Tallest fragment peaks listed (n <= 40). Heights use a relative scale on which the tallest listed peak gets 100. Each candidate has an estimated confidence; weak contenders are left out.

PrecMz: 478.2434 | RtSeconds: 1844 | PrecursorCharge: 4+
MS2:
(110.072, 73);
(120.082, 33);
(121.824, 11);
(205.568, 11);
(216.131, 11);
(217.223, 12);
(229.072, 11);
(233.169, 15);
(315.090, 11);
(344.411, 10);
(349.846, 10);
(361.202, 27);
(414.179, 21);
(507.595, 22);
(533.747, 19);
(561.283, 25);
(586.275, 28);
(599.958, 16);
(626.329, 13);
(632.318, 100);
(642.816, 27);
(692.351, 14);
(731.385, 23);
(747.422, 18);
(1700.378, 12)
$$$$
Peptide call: LFEHVLGMDHVAAEWR (prob. 99%)
Modified residues: none; Chemical formula: C87H128N24O23S; Calculated monoisotopic mass: 1908.9305 Da; Precursor error: +7.3 ppm; Share of listed intensity explained: 73%; Cleavages seen: 8 of 15; Source protein: Fusaric acid resistance protein (C3Y92_04450, A0A4V0YQJ6); Precursor neutral mass: 1908.944 Da; Stretches of unproven order: L1-E3, G7-H10, A13-E14, W15-R16
Interpreted peaks: 110.072 imm H, 120.082 imm F, 233.169 a2, 361.202 y2, 414.179 internal-FEH, 507.595 y13+++, 561.283 y4, 586.275 y10++, 626.329 b5, 632.318 y5, 642.816 y11++, 692.351 y12++, 731.385 y6

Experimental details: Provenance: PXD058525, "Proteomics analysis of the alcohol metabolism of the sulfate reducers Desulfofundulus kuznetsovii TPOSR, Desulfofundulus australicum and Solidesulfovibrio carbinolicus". Experimental condition: material: cells; genotype: wild type; treatment: electron donor: ethanol; dose: 20 mM; medium: sulfate basal medium with cobalt and vitamin B12; time: mid-exponential phase. Enzymatic digestion was performed using trypsin. The fragmentation method was HCD, and the measurements were made on Orbitrap Exploris 480.